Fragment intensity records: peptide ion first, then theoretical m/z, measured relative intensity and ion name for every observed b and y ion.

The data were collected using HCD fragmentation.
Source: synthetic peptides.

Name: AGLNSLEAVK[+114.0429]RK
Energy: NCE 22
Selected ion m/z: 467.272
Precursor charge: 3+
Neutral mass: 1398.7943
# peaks
129.066 0.070 b2;
242.150 0.060 b3;
356.193 0.020 b4;
358.232 0.020 y5++;
422.754 0.040 y6++;
443.225 0.010 b5;
479.296 0.110 y7++;
522.812 0.360 y8++;
579.833 1.000 y9++;
636.375 0.450 y10++;
664.886 0.730 y11++;
715.457 0.010 y5

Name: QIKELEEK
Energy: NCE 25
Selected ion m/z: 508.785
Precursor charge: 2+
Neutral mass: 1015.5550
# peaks
147.113 0.500 y1;
242.150 0.167 b2;
276.155 1.000 y2;
518.282 0.333 y4;
647.325 0.333 y5;
741.414 0.333 b6;
775.420 0.833 y6

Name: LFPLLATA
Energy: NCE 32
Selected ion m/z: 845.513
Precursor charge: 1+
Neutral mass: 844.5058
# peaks
191.103 0.210 y2;
261.160 0.570 b2;
358.213 0.810 b3;
375.224 0.140 y4;
471.297 0.620 b4;
584.381 0.350 b5;
585.361 1.000 y6;
655.418 0.330 b6

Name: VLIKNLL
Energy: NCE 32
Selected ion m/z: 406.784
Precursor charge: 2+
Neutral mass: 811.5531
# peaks
132.102 0.380 y1;
213.160 0.740 b2;
245.186 0.080 y2;
326.244 0.040 b3;
359.229 0.170 y3;
454.339 0.040 b4;
487.324 0.960 y4;
568.382 0.280 b5;
600.408 1.000 y5;
681.466 0.100 b6;
713.492 0.240 y6

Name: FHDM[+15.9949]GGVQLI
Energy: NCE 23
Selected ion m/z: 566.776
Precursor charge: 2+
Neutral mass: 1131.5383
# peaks
132.102 0.140 y1;
245.186 0.370 y2;
285.135 0.010 b2;
331.124 0.010 b6++;
373.245 0.060 y3;
380.658 0.120 b7++;
444.687 0.520 b8++;
501.229 0.470 b9++;
547.197 0.020 b4;
604.218 0.010 b5;
661.240 0.050 b6;
760.308 0.250 b7;
888.367 1.000 b8;
1001.451 0.260 b9

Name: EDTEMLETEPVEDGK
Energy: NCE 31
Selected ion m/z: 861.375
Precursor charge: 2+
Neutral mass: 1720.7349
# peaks
147.113 0.030 y1;
204.134 0.120 y2;
245.077 0.120 b2;
319.161 0.190 y3;
346.124 0.160 b3;
448.204 0.240 y4;
475.167 0.180 b4;
547.272 0.040 y5;
606.208 0.110 b5;
644.325 1.000 y6;
719.292 0.060 b6;
773.368 0.150 y7;
848.334 0.030 b7;
874.415 0.420 y8;
1003.458 0.550 y9;
1116.542 0.420 y10;
1247.582 0.210 y11;
1376.625 0.040 y12;
1477.673 0.020 y13

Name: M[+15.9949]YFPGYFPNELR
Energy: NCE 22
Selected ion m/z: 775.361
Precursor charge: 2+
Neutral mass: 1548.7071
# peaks
175.119 0.010 y1;
288.203 0.020 y2;
311.106 0.430 b2;
458.174 0.890 b3;
546.777 0.100 y9++;
612.249 0.020 b5;
620.311 0.270 y10++;
628.341 0.150 y5;
922.380 0.060 b7;
938.473 0.020 y7;
995.495 0.040 y8;
1092.547 1.000 y9;
1239.616 0.090 y10

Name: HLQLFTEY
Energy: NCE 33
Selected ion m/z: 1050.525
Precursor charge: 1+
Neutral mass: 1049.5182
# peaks
251.150 1.000 b2;
311.124 0.020 y2;
379.209 0.780 b3;
412.171 0.040 y3;
492.293 0.740 b4;
559.240 0.040 y4;
639.361 0.430 b5;
740.409 0.120 b6;
800.383 0.030 y6;
869.452 0.190 b7

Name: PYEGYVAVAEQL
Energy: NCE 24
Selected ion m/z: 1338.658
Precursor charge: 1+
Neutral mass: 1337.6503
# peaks
260.160 0.020 y2;
261.123 0.010 b2;
389.203 0.010 y3;
390.166 0.100 b3;
447.187 0.040 b4;
460.240 0.020 y4;
559.309 0.030 y5;
610.251 0.180 b5;
630.346 0.090 y6;
709.319 0.480 b6;
729.414 0.080 y7;
780.356 0.700 b7;
879.425 1.000 b8;
892.477 0.010 y8;
949.499 0.040 y9;
950.462 0.500 b9;
1078.542 0.030 y10;
1079.504 0.500 b10;
1207.563 0.480 b11

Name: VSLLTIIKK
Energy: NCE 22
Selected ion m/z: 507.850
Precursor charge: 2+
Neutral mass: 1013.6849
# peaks
147.113 0.300 y1;
187.108 0.540 b2;
275.208 0.160 y2;
300.192 0.270 b3;
358.257 0.030 y6++;
388.292 0.130 y3;
413.276 0.180 b4;
414.799 0.960 y7++;
458.315 1.000 y8++;
501.376 0.200 y4;
514.324 0.060 b5;
602.424 0.850 y5;
627.408 0.150 b6;
715.508 0.780 y6;
740.492 0.120 b7;
828.592 0.840 y7;
868.587 0.060 b8;
915.624 0.550 y8

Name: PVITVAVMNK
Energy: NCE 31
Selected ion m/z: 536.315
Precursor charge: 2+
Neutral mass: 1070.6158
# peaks
147.113 0.050 y1;
197.128 1.000 b2;
261.156 0.170 y2;
310.213 0.210 b3;
392.196 0.230 y3;
411.260 0.090 b4;
491.265 0.130 y4;
510.329 0.030 b5;
562.302 0.270 y5;
581.366 0.070 b6;
661.370 0.200 y6;
680.434 0.030 b7;
762.418 0.560 y7;
875.502 0.970 y8;
974.570 0.180 y9

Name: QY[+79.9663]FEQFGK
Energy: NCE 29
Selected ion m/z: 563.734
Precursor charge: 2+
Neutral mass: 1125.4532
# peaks
147.113 0.220 y1;
204.134 0.970 y2;
351.203 1.000 y3;
372.096 0.150 b2;
378.190 0.020 y6++;
479.261 0.380 y4;
519.164 0.040 b3;
608.304 0.350 y5;
648.207 0.180 b4;
755.372 0.570 y6;
776.265 0.050 b5;
923.333 0.020 b6;
980.355 0.050 b7;
998.402 0.190 y7

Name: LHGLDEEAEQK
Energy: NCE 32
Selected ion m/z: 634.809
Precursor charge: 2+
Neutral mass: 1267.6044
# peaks
147.113 0.120 y1;
251.150 1.000 b2;
275.171 0.170 y2;
308.172 0.190 b3;
404.214 0.060 y3;
421.256 0.040 b4;
475.251 0.140 y4;
536.283 0.050 b5;
578.267 0.910 y10++;
604.294 0.050 y5;
665.325 0.040 b6;
733.336 0.090 y6;
794.368 0.080 b7;
848.363 0.120 y7;
865.405 0.090 b8;
961.447 0.090 y8;
994.448 0.080 b9;
1018.469 0.790 y9;
1122.506 0.030 b10;
1155.528 0.020 y10